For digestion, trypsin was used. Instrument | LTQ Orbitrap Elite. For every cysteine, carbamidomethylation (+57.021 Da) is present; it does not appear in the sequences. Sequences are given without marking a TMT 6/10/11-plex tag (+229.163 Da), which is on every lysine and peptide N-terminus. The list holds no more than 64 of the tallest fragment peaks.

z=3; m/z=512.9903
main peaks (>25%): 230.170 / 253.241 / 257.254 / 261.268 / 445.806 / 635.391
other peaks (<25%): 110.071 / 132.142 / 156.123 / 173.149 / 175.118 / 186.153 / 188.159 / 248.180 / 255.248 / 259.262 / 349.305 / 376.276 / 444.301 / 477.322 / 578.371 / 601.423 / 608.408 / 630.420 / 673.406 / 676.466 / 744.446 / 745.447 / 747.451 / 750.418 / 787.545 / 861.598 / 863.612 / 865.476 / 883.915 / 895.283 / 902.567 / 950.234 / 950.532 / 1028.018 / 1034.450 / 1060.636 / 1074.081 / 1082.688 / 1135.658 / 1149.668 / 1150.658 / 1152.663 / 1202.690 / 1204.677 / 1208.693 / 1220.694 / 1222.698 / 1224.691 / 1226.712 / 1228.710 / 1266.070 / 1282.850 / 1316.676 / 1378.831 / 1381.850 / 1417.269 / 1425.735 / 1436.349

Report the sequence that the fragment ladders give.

At charge 3+, a precursor m/z of 512.9903 gives a neutral mass of 1535.949 Da.

y fragments, read from the C-terminus, starting with one water and one proton (19.018):
y1 376.276: +357.258 = K(+229.16)
y2 477.322: +101.046 = T
y3 578.371: +101.049 = T
y4 635.391: +57.020 = G
y5 750.418: +115.027 = possibly D
y7 950.532: +200.114 = a gap, perhaps L/I + S, or T + V
Subtract the last y ion from the whole peptide (MH+): 586.42 = K(+229.16) with the terminal +229.16

From the N-terminus, the b series, with one proton (1.007) as its origin:
b ion 787.545: +786.538 = an open gap
b ion 902.567: +115.022 = possibly D
b ion 1060.636: +158.069 = a gap, perhaps A + S, or G + T
Final b -> MH+ less water: 458.31 = a gap, perhaps K(+229.16) + T

These steps get as far as K[200.114 Da][115.022 Da]GTTK, leaving the gaps open.

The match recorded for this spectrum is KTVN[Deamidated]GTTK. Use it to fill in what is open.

TV weighs 200.116, for the gap of 200.114.
N[Deamidated] weighs 115.027, for the gap of 115.022.
The peptide's calculated mass is 1535.949 Da.

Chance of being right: 99%
Peak annotations:
| m/z | ion |
|---|---|
| 376.276 | y1 |
| 477.322 | y2 |
| 578.371 | y3 |
| 635.391 | y4 |
| 750.418 | y5 |
| 950.532 | y7 |
| 787.545 | b3 |
| 902.567 | b4 |
| 1060.636 | b6 |
| 230.170 | intact tag |